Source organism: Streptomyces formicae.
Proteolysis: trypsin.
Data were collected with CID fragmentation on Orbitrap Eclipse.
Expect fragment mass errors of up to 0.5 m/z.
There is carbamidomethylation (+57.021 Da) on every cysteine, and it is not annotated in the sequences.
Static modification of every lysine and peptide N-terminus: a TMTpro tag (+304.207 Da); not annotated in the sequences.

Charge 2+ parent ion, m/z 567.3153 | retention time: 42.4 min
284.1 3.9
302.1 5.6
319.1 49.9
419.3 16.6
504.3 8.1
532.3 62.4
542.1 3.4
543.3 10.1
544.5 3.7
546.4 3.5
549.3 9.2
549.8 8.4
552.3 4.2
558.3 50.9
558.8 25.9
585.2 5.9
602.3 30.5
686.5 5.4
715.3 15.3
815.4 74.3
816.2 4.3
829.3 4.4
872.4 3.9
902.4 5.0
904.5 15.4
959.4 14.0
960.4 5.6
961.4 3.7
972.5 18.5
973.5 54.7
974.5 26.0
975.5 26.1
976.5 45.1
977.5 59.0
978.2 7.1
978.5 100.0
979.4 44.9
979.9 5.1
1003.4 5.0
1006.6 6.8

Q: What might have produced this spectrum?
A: NLPGEGSR
How sure: 99%
Alternative assignments: none close

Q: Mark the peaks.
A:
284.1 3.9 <unassigned>
302.1 5.6 <y3-NH3>
319.1 49.9 <y3>
419.3 16.6 <b1>
504.3 8.1 <a2>
532.3 62.4 <b2>
542.1 3.4 <unassigned>
543.3 10.1 <unassigned>
544.5 3.7 <unassigned>
546.4 3.5 <unassigned>
549.3 9.2 <unassigned>
549.8 8.4 <unassigned>
552.3 4.2 <unassigned>
558.3 50.9 <precursor-H2O++>
558.8 25.9 <unassigned>
585.2 5.9 <y6-NH3>
602.3 30.5 <y6>
686.5 5.4 <b4>
715.3 15.3 <y7>
815.4 74.3 <b5>
816.2 4.3 <unassigned>
829.3 4.4 <unassigned>
872.4 3.9 <b6>
902.4 5.0 <unassigned>
904.5 15.4 <unassigned>
959.4 14.0 <b7>
960.4 5.6 <b7 isotope>
961.4 3.7 <unassigned>
972.5 18.5 <unassigned>
973.5 54.7 <unassigned>
974.5 26.0 <unassigned>
975.5 26.1 <unassigned>
976.5 45.1 <unassigned>
977.5 59.0 <unassigned>
978.2 7.1 <unassigned>
978.5 100.0 <unassigned>
979.4 44.9 <unassigned>
979.9 5.1 <unassigned>
1003.4 5.0 <unassigned>
1006.6 6.8 <unassigned>

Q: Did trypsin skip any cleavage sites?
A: Missed cleavages: none.

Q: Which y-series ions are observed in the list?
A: y3, y6 and y7.

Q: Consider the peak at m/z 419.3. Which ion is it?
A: The ion b1 gives the peak at m/z 419.3; it corresponds to the first residue (N), charge 1+.